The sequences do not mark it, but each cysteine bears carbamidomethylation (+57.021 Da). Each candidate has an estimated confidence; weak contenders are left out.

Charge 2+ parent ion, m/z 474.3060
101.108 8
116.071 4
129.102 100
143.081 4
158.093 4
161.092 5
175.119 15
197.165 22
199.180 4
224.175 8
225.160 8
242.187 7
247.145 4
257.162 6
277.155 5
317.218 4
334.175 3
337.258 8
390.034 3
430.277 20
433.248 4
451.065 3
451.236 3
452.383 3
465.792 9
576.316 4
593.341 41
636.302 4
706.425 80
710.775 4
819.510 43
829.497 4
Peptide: KLLYGVVR [0.99]
Calculated mass: 946.5964 Da
Order not fixed by the main ion series: G5-V7
Matched peaks: 706.425 = y(6) | 819.510 = y(7) | 593.341 = y(5) | 430.277 = y(4) | 175.119 = y(1) | 465.792 = p-NH3++ | 101.108 = a(1) | 337.258 = b(3)-H2O | 225.160 = b(2)-NH3 | 224.175 = b(2)-H2O | 242.187 = b(2) | 257.162 = y(2)-NH3 | 277.155 = internal-LY | 158.093 = y(1)-NH3 | 433.248 = internal-LYGV | 576.316 = y(5)-NH3 | 334.175 = internal-LYG

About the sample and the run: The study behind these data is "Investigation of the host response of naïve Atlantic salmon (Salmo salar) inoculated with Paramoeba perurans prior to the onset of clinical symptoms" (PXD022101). Origin (species): Salmo salar. Serum diluted in Tris/SDS buffer, reduced with DTT, FASP clean-up, iodoacetamide alkylation, trypsin digestion, C18 StageTip desalting; 60 min C18 nanoLC gradient, Q Exactive data-dependent top-12 HCD, label-free. The sample: material: blood serum. Digestion: trypsin. Data were collected with HCD fragmentation on Q Exactive.